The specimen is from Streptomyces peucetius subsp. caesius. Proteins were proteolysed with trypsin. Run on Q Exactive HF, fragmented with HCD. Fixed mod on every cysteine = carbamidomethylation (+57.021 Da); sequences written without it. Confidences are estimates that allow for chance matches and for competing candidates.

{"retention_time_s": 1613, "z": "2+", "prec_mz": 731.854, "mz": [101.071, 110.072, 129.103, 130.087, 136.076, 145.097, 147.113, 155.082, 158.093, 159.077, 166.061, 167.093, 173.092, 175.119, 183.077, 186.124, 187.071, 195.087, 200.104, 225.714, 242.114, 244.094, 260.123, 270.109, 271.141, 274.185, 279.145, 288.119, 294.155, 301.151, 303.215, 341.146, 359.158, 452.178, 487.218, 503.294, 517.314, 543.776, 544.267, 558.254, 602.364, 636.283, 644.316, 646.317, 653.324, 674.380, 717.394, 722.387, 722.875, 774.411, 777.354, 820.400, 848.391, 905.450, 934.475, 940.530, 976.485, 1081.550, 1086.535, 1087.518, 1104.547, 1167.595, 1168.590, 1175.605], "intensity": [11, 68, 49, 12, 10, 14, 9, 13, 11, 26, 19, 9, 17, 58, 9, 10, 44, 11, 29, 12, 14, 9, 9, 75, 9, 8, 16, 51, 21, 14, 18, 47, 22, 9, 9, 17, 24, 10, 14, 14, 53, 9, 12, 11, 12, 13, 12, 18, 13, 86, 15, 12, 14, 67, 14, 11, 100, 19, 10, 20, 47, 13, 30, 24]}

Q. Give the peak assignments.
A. 976.485 -> y9, 774.411 -> y7, 270.109 -> b3-H2O, 905.450 -> y8, 602.364 -> y5, 288.119 -> b3, 129.103 -> y1-H2O, 341.146 -> b4-H2O, 1104.547 -> y10, 187.071 -> b2, 200.104 -> int AQ, 159.077 -> a2, 1175.605 -> y11, 359.158 -> b4, 1087.518 -> y10-NH3, 303.215 -> y2, 503.294 -> y4, 173.092 -> int AT, 558.254 -> b6, 145.097 -> int AT-CO, 544.267 -> y10-NH3++, 301.151 -> int TAQ, 155.082 -> int AT-H2O, 717.394 -> y6, 130.087 -> y1-NH3, 101.071 -> imm. Q, 1086.535 -> y10-H2O, 543.776 -> y10-H2O++, 147.113 -> y1, 271.141 -> int AQA, 260.123 -> a3, 487.218 -> b5

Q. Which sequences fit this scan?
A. DATAQAMGDVAERK, 99%

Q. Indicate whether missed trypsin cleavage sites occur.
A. No cut occurred after R13, so the count is 1.

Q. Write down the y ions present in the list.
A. y1, y2, y4, y5, y6, y7, y8, y9, y10 and y11.

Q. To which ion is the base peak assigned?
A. Assignment for m/z 976.485: y9, i.e. the last 9 residues (AMGDVAERK), charge 1+.

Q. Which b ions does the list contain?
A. b2, b3, b4, b5 and b6.